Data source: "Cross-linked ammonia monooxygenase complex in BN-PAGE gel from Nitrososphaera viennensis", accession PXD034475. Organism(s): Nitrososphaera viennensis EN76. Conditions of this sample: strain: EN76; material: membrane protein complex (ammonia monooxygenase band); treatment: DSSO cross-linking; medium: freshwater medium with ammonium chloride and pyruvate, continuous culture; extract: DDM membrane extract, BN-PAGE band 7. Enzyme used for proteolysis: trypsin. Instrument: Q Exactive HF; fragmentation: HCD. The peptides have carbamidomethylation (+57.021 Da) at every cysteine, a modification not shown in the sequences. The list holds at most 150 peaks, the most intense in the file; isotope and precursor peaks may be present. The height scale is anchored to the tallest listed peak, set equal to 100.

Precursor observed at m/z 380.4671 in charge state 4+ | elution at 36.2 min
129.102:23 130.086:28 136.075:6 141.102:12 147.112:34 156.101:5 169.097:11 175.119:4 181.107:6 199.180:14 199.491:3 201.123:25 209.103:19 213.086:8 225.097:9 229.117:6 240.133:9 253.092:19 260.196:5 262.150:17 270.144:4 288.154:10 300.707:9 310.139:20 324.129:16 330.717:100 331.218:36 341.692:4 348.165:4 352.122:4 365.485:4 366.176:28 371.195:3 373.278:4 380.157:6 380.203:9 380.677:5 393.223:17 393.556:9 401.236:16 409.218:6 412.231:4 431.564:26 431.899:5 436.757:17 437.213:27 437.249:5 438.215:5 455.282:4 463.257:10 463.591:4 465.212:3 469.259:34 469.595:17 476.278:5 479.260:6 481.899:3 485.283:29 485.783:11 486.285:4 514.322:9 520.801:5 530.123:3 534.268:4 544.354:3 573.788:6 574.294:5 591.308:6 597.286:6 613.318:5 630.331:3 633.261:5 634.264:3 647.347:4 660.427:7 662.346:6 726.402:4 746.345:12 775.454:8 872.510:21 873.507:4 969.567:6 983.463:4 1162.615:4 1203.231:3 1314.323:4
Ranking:
  ILDHAPPDSK[+72.0211]IIK, 55%
Fragment assignments:
- y5 2+, 330.717
- y5 2+ M+1, 331.218
- y12 3+, 469.259
- y1, 147.112
- y8 2+, 485.283
- int. LDH, 366.176
- y1-NH3, 130.086
- int. LDHA, 437.213
- y11 3+, 431.564
- int. LD-CO, 201.123
- y1-H2O, 129.102
- y7, 872.510
- int. PPD, 310.139
- int. HA, 209.103
- int. DH, 253.092
- y12 3+ M+1, 469.595
- y7 2+, 436.757
- y10 3+, 393.223
- int. DHA, 324.129
- int. SK[+72.0211]I, 401.236
- a2, 199.180
- int. AP-CO, 141.102
- int. AP, 169.097
- y8 2+ M+1, 485.783
- int. SK[+72.0211], 288.154
- y10 3+ M+1, 393.556
- int. SK[+72.0211]II, 514.322
- b4 2+, 240.133
- int. DH-CO, 225.097
- y6, 775.454
- int. PD, 213.086
- y5, 660.427
- y8, 969.567
- b4, 479.260
- int. LD, 229.117
- b10 2+, 573.788
- int. HA-CO, 181.107
- int. PPDSK[+72.0211], 597.286
- y9 2+, 520.801
- y11 3+ M+1, 431.899
- y2, 260.196
- b10 2+ M+1, 574.294
- int. LDHA M+1, 438.215
- int. PDSK[+72.0211]I, 613.318
- y8-H2O 2+, 476.278
- y7 M+1, 873.507
- b6, 647.347
- y8 2+ M+2, 486.285
- y3, 373.278
- int. SK[+72.0211]-H2O, 270.144
- int. PDSK[+72.0211]II, 726.402
- b11 2+, 630.331